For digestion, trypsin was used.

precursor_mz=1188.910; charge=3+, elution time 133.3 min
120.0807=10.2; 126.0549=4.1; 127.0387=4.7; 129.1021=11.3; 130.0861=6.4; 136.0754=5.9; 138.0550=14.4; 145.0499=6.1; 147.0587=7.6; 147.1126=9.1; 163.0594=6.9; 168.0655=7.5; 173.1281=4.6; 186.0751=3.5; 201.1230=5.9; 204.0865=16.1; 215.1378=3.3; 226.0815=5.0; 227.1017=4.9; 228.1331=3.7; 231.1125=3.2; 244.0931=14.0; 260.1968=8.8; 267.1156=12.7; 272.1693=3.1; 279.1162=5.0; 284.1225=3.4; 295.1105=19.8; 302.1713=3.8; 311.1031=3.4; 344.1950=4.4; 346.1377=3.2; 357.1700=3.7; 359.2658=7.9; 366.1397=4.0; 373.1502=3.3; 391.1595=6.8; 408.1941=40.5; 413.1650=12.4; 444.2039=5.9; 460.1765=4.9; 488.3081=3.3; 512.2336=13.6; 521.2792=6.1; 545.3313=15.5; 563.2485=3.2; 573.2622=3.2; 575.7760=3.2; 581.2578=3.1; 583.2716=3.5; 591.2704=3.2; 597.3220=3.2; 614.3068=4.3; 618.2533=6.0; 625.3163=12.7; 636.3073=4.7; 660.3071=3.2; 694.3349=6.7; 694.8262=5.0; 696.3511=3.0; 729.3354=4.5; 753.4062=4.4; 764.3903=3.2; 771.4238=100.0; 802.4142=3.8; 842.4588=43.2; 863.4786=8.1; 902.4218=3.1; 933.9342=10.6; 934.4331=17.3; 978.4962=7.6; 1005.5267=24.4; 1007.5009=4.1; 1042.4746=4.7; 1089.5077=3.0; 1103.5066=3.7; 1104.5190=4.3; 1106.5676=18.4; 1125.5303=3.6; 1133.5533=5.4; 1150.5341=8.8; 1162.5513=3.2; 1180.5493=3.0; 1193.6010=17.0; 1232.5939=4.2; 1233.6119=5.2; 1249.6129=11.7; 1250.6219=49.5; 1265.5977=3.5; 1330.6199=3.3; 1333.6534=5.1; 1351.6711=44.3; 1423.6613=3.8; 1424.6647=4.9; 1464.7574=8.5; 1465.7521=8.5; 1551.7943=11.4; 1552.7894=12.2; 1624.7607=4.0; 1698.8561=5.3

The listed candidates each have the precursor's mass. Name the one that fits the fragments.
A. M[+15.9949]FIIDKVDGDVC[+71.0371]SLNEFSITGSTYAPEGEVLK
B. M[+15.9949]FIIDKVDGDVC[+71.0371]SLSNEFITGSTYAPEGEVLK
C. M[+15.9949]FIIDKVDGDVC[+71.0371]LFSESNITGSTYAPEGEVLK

A.

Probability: 90%
Marked peaks: imm. F (120.0807) | y1-H2O (129.1021) | y1-NH3 (130.0861) | imm. Y (136.0754) | y1 (147.1126) | internal-SL-CO (173.1281) | internal-SL (201.1230) | internal-IT (215.1378) | internal-NE-H2O (226.0815) | internal-PE (227.1017) | internal-LN (228.1331) | b2-CH4SO (231.1125) | internal-NE (244.0931) | y2 (260.1968) | a2 (267.1156) | internal-PEG (284.1225) | b2 (295.1105) | internal-SIT (302.1713) | b3-CH4SO (344.1950) | y3 (359.2658) | internal-NEF-H2O (373.1502) | internal-NEF (391.1595) | b3 (408.1941) | internal-PEGE (413.1650) | y4 (488.3081) | internal-PEGEV (512.2336) | b4 (521.2792) | y5 (545.3313) | b10++ (575.7760) | b11++ (625.3163) | b5 (636.3073) | y7-H2O (753.4062) | y7 (771.4238) | y8 (842.4588) | b7 (863.4786) | b16++ (933.9342) | b16++ iso1 (934.4331) | b8 (978.4962) | y9 (1005.5267) | b18-NH3++ (1042.4746) | y10 (1106.5676) | b10 (1150.5341) | y11 (1193.6010) | b11-NH3 (1232.5939) | y12-NH3 (1233.6119) | b11 (1249.6129) | y12 (1250.6219) | y23++ (1265.5977) | y13-H2O (1333.6534) | y13 (1351.6711) | b12 (1423.6613) | b12 iso1 (1424.6647) | y14 (1464.7574) | y14 iso1 (1465.7521) | y15 (1551.7943) | y15 iso1 (1552.7894) | y16 (1698.8561)